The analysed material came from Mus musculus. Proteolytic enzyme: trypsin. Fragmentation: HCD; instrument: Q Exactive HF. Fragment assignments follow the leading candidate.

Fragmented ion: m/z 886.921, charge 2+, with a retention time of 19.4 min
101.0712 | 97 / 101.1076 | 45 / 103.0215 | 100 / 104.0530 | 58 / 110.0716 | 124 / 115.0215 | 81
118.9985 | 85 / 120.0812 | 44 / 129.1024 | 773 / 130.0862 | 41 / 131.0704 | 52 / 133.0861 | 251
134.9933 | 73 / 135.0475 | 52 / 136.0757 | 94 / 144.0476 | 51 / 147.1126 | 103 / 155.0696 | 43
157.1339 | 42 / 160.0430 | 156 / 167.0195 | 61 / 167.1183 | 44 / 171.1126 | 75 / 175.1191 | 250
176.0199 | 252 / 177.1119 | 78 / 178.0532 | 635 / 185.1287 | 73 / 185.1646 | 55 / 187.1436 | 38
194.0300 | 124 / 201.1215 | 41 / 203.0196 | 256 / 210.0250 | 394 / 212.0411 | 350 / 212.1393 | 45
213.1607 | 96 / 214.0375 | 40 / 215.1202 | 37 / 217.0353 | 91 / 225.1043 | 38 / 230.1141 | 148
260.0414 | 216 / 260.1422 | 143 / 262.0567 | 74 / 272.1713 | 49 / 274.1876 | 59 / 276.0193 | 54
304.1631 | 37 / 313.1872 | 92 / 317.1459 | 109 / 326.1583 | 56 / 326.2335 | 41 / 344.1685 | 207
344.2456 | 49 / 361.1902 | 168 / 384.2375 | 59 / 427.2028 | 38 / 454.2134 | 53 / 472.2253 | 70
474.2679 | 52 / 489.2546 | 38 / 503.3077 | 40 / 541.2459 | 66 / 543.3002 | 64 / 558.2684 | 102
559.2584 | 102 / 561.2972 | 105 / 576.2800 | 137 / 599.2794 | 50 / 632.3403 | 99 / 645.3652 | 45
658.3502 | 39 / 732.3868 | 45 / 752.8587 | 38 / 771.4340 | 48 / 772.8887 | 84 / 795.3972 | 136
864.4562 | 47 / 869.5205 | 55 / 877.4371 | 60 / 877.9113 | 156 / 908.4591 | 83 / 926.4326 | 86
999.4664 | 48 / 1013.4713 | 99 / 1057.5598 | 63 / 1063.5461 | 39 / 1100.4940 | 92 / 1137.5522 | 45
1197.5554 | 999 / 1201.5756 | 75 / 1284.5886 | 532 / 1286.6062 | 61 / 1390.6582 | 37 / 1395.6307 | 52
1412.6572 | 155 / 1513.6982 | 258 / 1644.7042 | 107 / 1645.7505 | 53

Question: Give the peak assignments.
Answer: 175.1191 [y1 +R], 304.1631 [y2 +E], 474.2679 [y4 +LG], 561.2972 [y5 +S], 632.3403 [y6 +A], 795.3972 [y7 +Y], 926.4326 [y8 +M], 1013.4713 [y9 +S], 1100.4940 [y10 +S], 1197.5554 [y11 +P], 599.2794 [y11++], 1284.5886 [y12 +S], 1513.6982 [y14 +TQ], 260.1422 [b2 +KM], 361.1902 [b3 +T], 489.2546 [b4 +Q], 576.2800 [b5 +S], 1412.6572 [b13], 344.1685 [b3-NH3], 472.2253 [b4-NH3], 558.2684 [b5-H2O], 559.2584 [b5-NH3], 1395.6307 [b13-NH3], 101.1076 [a1], 877.9113 [precursor-H2O++], 317.1459 [internal TQS], 101.0712 [imm Q], 104.0530 [imm M], 136.0757 [imm Y]

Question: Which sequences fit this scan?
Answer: KMTQSPSSMYASLGER
How sure: 99%

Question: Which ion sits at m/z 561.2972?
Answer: Peak at m/z 561.2972, assigned y5: the last 5 residues (SLGER), charge 1+.